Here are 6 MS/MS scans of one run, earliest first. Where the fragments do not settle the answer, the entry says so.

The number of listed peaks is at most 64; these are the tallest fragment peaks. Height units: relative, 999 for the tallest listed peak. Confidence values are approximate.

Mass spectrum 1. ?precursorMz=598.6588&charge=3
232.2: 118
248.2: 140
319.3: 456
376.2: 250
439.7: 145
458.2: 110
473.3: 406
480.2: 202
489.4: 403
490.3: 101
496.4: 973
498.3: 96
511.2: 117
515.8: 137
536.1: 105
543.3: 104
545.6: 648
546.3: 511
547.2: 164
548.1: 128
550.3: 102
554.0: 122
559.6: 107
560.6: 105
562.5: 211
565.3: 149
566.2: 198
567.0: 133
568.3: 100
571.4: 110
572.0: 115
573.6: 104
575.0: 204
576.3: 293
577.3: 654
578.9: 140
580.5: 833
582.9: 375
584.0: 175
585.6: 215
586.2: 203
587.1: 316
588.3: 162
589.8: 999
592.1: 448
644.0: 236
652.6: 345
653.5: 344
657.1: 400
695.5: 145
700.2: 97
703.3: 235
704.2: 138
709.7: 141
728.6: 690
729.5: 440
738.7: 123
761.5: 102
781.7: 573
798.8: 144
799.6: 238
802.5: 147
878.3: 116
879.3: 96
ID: (tmt)-C(cam)C(cam)SGAIIVLTK(ac)SGR with an M+1 precursor
Reliability: 0.99
Explained intensity: 26%; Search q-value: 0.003; Stretches of unproven order: C1-S3, G4-I6, L9-T10, G13-R14
What each peak is:
ion	m/z
y2	232.2
y3	319.3
y8^2	458.2
y4	489.4
y4 isotope	490.3
b7^2	496.4
b8^2	545.6
b2 or y10^2	550.3
y11^2	578.9
y6	703.3
y6 isotope	704.2
b12^2	781.7
y7	802.5
b6	878.3

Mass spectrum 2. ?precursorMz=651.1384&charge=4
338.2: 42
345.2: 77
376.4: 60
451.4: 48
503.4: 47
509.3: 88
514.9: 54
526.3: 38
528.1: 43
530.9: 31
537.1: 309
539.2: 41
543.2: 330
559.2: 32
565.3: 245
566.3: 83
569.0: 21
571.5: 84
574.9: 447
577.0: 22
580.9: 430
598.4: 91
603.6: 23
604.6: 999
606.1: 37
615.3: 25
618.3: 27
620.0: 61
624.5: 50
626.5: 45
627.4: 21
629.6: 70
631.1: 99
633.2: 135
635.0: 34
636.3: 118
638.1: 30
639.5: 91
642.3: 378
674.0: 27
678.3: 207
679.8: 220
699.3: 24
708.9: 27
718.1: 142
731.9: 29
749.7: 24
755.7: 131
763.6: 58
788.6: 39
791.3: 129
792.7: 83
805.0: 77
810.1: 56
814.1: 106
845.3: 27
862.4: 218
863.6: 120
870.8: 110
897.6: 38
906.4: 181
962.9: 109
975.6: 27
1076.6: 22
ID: (tmt)-DDFSPRFVALFTLLLFLK(tmt) with an M+1 precursor
Reliability: 0.60
Next best: none of these - 0.40
What each peak is:
ion	m/z
b1	345.2
y3-18	618.3
b9^2	633.2
y3	636.3
b5	791.3
y5	862.4
y5 isotope	863.6
y6	975.6
y7	1076.6

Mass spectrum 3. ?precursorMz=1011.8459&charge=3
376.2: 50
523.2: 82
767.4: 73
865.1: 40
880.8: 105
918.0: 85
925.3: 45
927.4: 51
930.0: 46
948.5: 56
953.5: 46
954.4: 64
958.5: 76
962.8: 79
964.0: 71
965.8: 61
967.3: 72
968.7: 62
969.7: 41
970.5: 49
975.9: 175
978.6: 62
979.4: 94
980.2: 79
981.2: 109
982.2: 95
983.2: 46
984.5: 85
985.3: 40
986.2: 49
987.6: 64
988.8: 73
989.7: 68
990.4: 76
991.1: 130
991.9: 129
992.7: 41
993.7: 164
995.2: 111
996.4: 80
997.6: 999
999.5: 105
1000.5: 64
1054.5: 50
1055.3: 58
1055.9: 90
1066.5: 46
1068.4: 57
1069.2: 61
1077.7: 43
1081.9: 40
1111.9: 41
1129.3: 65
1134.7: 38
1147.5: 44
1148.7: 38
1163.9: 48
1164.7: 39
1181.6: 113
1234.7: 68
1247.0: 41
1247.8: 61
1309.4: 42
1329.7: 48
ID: (tmt)-AVEEK(ac)IEWLESHQDADIEDFK(tmt) with an M+2 precursor
Reliability: 0.35
Next best: (tmt)-AVEEK(ac)IEWLESHQ(deam)DADIEDFK(tmt) with an M+1 precursor - 0.15; none of these - 0.50
The extra dalton could be deamidation or an isotope peak.
What each peak is (top candidate):
ion	m/z
y1	376.2
y2	523.2
y14^2	981.2
y7	1066.5
y8	1181.6

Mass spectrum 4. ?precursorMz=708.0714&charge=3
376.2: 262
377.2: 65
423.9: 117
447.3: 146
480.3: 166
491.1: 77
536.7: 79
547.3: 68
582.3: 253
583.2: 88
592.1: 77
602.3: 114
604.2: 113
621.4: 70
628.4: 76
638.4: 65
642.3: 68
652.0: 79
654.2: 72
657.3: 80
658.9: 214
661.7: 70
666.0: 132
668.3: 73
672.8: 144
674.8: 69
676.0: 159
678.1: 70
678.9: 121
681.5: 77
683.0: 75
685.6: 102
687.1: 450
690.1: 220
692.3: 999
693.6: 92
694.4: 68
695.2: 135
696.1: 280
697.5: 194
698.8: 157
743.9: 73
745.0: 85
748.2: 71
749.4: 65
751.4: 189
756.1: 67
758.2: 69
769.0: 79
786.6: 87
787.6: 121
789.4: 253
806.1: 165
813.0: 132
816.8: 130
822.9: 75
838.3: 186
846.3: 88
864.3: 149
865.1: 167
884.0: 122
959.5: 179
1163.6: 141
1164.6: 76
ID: (tmt)-DSNGNLELAVAFLTAK(tmt) with an M+1 precursor
Reliability: 0.60
Next best: none of these - 0.40
What each peak is:
ion	m/z
y1	376.2
y1 isotope	377.2
y2	447.3
b8^2	536.7
y9^2	582.3
b11^2	657.3
b13^2	787.6
b14^2	838.3
b7	959.5

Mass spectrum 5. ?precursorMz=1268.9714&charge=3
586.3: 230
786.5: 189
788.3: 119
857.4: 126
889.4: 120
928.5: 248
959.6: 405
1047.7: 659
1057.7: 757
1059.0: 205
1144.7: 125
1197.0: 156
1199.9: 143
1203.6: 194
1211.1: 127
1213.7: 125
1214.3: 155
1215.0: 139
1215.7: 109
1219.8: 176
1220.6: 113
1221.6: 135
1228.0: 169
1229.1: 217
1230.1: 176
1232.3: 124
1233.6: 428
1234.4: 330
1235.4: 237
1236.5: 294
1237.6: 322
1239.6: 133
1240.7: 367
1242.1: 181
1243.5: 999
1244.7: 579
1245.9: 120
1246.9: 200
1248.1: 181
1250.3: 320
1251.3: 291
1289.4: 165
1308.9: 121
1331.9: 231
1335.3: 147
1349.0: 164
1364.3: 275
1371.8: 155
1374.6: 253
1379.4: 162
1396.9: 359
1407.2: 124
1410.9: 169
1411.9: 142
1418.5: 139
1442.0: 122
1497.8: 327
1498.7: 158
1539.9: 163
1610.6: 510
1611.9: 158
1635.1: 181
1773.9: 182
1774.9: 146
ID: (tmt)-QIDTVAAEWPAQTNYLYLTYWGTTHDLTFR with an M+1 precursor
Reliability: 0.98
Explained intensity: 53%; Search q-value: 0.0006; Stretches of unproven order: Q1-D3, T4-V5, P10-A11, T13-L16, G22-T23, H25-D26, L27-R30
What each peak is:
ion	m/z
b3	586.3
b5	786.5
y6	788.3
b6	857.4
y7	889.4
b7	928.5
b15^2 or y23^3	959.6
y9	1047.7
b8	1057.7
y19^2	1197.0
a9 or y10-18	1215.7
y10	1233.6
y10 isotope	1234.4
b9	1243.5
b9 isotope	1244.7
y22^2	1374.6
b21^2	1379.4
y11	1396.9
y12	1497.8
y12 isotope	1498.7
b12	1539.9
y13	1610.6
b26^2	1635.1
y14	1773.9
y14 isotope	1774.9

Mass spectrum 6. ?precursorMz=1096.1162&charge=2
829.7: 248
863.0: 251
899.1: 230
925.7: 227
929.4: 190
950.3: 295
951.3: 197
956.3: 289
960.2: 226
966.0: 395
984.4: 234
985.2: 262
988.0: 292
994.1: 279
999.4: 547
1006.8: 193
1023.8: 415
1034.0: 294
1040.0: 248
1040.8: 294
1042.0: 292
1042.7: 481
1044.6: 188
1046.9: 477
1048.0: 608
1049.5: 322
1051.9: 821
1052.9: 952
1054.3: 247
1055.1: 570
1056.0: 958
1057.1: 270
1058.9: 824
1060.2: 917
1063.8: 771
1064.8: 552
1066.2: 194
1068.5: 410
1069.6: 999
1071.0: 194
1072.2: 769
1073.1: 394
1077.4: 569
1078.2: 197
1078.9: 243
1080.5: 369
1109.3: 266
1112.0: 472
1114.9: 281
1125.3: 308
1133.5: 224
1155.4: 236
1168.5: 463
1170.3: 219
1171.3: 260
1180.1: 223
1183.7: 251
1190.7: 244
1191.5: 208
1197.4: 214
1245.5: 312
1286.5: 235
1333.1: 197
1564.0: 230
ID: (tmt)-DALVFVLIDEVESLTAAR with an M+1 precursor
Reliability: 0.50
Next best: none of these - 0.50
What each peak is: none made

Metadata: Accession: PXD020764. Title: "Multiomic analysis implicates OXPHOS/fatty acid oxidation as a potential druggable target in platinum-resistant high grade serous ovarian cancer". Sample: Homo sapiens. Cell lysates digested, acetyl-lysine peptides enriched with an antibody, TMT-10plex labelled with a pooled bridge channel, analysed by LC-MS/MS on an Orbitrap Fusion. Sample details: material: cells; health: high grade serous ovarian cancer; extract: acetyl-lysine peptide enrichment (acetylome); multiplexed conditions: cell line pairs (platinum-sensitive and resistant), carboplatin 8 h, 24 h or vehicle, plus bridge channel. The digest was prepared with trypsin. Instrument = Orbitrap Fusion; fragmentation = CID. Expect fragment mass errors of up to 0.5 m/z.